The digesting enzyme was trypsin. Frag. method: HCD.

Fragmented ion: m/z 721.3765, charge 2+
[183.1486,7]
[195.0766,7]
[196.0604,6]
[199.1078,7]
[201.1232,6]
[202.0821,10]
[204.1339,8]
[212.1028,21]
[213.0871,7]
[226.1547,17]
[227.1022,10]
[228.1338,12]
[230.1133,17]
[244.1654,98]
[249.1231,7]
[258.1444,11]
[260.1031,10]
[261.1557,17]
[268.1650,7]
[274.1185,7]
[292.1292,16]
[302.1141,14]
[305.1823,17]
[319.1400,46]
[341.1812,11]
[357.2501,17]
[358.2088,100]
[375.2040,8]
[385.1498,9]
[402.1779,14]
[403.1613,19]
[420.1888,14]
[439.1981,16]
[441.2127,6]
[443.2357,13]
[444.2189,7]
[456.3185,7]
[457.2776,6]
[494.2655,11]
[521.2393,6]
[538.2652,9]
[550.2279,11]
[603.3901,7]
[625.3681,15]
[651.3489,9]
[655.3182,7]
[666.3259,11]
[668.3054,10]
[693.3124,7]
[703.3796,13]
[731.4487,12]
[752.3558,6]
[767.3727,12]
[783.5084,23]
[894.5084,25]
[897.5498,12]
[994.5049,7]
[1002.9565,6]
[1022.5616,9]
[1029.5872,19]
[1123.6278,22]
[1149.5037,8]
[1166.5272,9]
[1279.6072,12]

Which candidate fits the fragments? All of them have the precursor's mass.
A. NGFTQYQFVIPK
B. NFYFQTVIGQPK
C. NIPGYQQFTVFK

Choice A, NGFTQYQFVIPK.

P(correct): 99%
Fragment matches: 226.1547 = y2-H2O; 244.1654 = y2; 302.1141 = b3-NH3; 319.1400 = b3; 357.2501 = y3; 375.2040 = internal QFV; 402.1779 = b4-H2O; 403.1613 = b4-NH3; 420.1888 = b4; 439.1981 = internal YQF; 456.3185 = y4; 521.2393 = internal TQYQ; 538.2652 = internal YQFV; 603.3901 = y5; 731.4487 = y6; 894.5084 = y7; 1022.5616 = y8; 1123.6278 = y9